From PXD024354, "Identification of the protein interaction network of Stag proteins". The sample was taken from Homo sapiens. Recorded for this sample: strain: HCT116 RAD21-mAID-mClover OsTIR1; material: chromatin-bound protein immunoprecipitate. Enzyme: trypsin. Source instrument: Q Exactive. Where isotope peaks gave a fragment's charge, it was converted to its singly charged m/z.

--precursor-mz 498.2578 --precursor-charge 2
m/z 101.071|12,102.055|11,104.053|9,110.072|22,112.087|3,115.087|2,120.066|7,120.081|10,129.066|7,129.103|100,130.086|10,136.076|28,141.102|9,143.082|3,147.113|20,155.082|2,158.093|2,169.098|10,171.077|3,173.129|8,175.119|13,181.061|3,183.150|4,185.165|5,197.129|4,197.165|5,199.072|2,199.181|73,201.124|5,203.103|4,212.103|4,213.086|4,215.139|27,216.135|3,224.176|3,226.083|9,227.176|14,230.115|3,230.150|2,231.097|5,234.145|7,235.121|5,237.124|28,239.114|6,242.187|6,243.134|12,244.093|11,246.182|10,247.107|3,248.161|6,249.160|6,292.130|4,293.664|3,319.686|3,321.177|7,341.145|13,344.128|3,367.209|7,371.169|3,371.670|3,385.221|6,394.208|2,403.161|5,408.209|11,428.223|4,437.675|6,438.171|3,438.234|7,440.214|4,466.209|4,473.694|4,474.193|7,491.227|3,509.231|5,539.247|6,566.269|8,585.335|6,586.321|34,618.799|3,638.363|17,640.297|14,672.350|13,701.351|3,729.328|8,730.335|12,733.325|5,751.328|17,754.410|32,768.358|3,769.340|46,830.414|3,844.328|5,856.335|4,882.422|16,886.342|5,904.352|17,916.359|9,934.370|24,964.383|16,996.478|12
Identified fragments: 102.06 is imm(E), 104.05 is imm(M), 129.10 is y(1)-18, 130.09 is y(1)-17, 147.11 is y(1), 199.18 is a(2), 216.14 is y(2)-18, 227.18 is b(2), 234.15 is y(2), 321.18 is y(3), 408.21 is y(4), 539.25 is y(5), 640.30 is y(6), 751.33 is y(7)-18, 769.34 is y(7), 882.42 is y(8)
Proposed sequence: IIETMSSSK
Match confidence: almost certain
Modified residues: none
Chemical formula: C41H74N10O16S
Explained intensity: 35%
Backbone bonds with an ion: 8 of 8
Protein: Kinesin-like protein KIF20B (KIF20B, Q96Q89)
Protein positions: 1751-1759
Taxon: Homo sapiens
Order taken from the database: none